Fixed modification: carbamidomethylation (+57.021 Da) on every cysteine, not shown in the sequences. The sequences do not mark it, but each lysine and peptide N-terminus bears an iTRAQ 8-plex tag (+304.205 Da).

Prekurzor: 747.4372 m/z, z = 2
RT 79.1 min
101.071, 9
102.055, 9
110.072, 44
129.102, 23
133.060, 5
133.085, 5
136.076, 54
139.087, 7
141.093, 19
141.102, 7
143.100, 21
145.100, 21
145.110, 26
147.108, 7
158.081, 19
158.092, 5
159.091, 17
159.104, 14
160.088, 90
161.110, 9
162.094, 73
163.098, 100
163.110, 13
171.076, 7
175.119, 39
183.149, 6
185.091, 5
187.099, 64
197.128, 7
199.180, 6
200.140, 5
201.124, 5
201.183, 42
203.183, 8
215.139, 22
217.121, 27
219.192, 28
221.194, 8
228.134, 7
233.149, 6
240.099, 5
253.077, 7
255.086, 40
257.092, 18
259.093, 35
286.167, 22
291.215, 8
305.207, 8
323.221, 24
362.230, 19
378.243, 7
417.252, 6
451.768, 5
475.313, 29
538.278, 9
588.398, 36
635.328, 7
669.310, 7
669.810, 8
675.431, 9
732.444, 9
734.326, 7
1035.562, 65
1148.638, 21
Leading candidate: GILSGTSDLLLT - very high
Elemental formula: C59[13C]7H116N15[15N]O22
Monoisotopic mass: 1492.8655 Da
Mass error: -3.8 ppm
Share of listed intensity explained: 17%
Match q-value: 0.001
Protein match: Vinculin (VCL, P18206)
Location: 114-125
Observed mass: 1492.860 Da
Termini: one end was not made by the enzyme
Residues whose order the peaks leave open: T6-D8, L11-T12
Peaks accounted for:
233.149: y2
362.230: b1
475.313: b2
588.398: b3
675.431: b4
732.444: b5
1035.562: b8
1148.638: b9
102.055: y1-H2O
215.139: y2-H2O

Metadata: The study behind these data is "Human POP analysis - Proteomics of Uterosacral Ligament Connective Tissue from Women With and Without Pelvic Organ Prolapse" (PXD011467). Sampled organism(s): Homo sapiens. The sample: material: uterosacral ligament connective tissue. Cleavage enzyme: trypsin. Mass spectrometer: Q Exactive.